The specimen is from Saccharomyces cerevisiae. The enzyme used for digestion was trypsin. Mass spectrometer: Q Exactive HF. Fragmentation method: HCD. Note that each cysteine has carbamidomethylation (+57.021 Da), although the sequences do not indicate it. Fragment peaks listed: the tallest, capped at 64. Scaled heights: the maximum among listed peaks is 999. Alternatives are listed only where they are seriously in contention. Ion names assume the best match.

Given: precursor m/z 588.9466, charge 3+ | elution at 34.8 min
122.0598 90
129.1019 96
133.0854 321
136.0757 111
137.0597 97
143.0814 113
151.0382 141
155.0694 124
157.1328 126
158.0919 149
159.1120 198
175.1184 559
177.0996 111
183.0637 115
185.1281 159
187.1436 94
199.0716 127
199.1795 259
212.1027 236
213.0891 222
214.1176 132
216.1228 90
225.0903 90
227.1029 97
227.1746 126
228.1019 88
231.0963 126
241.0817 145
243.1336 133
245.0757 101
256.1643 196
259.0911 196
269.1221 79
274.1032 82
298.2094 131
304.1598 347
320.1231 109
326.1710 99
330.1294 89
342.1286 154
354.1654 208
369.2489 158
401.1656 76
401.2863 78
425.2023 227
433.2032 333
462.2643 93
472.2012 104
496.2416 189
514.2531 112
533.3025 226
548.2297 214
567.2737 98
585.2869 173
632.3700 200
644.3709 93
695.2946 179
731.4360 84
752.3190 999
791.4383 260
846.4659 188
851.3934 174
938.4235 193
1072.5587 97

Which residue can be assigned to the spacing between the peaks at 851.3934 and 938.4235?
The peaks are 87.0301 apart, matching serine (S) with residue mass 87.0320.

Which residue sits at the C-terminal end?
Residue: arginine (R).

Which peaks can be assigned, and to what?
175.12 → y1
304.16 → y2
433.20 → y3
548.23 → y4
695.29 → y5
752.32 → y6
851.39 → y7
938.42 → y8
259.09 → b2
514.25 → b5
585.29 → b6
158.09 → y1-NH3
241.08 → b2-H2O
354.17 → b3-H2O
425.20 → b4-H2O
496.24 → b5-H2O
567.27 → b6-H2O
231.10 → a2
143.08 → AA internal
157.13 → IA-CO internal
185.13 → IA internal
214.12 → AAA internal
243.13 → EI internal
245.08 → DE internal
256.16 → IAA internal
320.12 → GFD internal

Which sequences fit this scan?
EEIAAALESVGFDEER
Match confidence: confident